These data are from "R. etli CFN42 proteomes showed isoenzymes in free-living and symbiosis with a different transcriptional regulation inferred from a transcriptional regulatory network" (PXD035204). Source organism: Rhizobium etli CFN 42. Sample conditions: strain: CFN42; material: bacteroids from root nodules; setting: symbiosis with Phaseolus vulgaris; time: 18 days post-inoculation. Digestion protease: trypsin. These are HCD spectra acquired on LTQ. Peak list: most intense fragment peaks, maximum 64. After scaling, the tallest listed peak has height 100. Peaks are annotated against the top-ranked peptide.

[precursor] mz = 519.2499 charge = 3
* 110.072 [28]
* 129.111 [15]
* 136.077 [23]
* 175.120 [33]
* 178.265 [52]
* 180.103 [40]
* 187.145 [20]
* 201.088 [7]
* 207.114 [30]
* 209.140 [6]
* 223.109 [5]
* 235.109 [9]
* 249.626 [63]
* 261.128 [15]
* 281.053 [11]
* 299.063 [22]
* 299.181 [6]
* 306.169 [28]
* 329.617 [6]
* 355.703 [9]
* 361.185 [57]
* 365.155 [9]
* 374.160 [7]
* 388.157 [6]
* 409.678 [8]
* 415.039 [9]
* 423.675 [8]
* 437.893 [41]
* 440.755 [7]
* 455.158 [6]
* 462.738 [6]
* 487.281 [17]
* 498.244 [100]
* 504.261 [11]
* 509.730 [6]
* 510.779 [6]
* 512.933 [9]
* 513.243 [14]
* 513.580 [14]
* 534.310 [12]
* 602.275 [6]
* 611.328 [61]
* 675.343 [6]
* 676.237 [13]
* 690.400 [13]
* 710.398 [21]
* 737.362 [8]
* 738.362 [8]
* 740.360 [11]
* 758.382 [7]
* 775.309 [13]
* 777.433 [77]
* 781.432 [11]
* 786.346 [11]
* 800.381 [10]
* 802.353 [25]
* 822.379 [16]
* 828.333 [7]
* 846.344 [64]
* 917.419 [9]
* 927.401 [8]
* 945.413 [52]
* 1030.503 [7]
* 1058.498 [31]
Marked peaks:
m/z 175.120: y_1
m/z 361.185: y_3
m/z 498.244: y_4
m/z 249.626: y_4^2
m/z 611.328: y_5
m/z 306.169: y_5^2
m/z 710.398: y_6
m/z 355.703: y_6^2
m/z 781.432: y_7
m/z 440.755: y_8^2
m/z 437.893: y_11^3
m/z 676.237: b_5
m/z 775.309: b_6
m/z 388.157: b_6^2
m/z 846.344: b_7
m/z 423.675: b_7^2
m/z 945.413: b_8
m/z 1058.498: b_9
m/z 329.617: b_5-18^2
m/z 828.333: b_7-18
m/z 927.401: b_8-18
m/z 917.419: a_8
m/z 1030.503: a_9
m/z 513.243: prec-18^3
m/z 513.580: prec-17^3
m/z 110.072: Imm-H
Peptide call: EDC(cam)RDVAVLHGER 0.99
Modifications: carbamidomethylation on C3
Elemental formula: C62H102N22O23S
Monoisotopic mass: 1554.7209 Da
Matched intensity: 56%
Cleavages seen: 8 of 12
Protein match: Ribosomal-protein-alanine N-acetyltransferase protein (rimI, Q2KD85)
Taxon: Rhizobium etli
Precursor neutral mass: 1554.728 Da
Residues whose order the peaks leave open: E1-D2, C3-D5, G11-E12